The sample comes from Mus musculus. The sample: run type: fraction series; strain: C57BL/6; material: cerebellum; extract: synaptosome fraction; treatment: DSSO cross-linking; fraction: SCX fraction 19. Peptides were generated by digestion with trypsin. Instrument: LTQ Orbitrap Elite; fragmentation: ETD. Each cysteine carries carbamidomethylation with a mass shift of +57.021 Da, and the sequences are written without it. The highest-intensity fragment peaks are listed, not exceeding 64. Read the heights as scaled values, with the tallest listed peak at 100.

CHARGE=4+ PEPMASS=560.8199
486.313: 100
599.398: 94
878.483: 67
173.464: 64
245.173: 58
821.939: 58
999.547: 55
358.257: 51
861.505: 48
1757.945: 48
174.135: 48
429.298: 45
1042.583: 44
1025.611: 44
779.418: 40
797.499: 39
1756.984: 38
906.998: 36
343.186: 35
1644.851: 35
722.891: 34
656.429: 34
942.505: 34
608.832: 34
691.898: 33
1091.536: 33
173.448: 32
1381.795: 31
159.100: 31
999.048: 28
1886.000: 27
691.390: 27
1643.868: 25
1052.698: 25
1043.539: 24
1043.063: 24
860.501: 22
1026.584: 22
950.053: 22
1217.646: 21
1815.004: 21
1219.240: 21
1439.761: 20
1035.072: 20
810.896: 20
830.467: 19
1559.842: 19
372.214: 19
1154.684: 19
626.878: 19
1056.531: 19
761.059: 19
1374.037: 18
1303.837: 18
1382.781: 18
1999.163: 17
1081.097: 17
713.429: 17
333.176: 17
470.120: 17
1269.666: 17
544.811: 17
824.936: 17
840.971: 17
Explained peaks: 486.313 = c5, 599.398 = c6, 878.483 = z16++, 245.173 = c2, 821.939 = z15++, 999.547 = z19++ M+1, 358.257 = c3, 174.135 = c1, 429.298 = c4, 1025.611 = c10, 797.499 = c8, 906.998 = z17++, 343.186 = z3, 722.891 = z13++, 942.505 = z18++, 608.832 = z11++, 691.898 = c13++ M+1, 1381.795 = c13, 159.100 = z1, 999.048 = z19++, 691.390 = c13++, 1643.868 = z15+H, 860.501 = z8, 950.053 = c18++, 626.878 = c12++, 544.811 = z10++
Best match: RALAGLTPEVQVEGLLHPSPR (near certain, 99%)
Monoisotopic mass: 2239.2437 Da | Bond coverage: 13 of 20 | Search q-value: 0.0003 | Protein match: Single-strand selective monofunctional uracil DNA glycosylase (Smug1, Q6P5C5) | Location: 225-245 | Organism: Mus musculus | Neutral mass: 2239.250 Da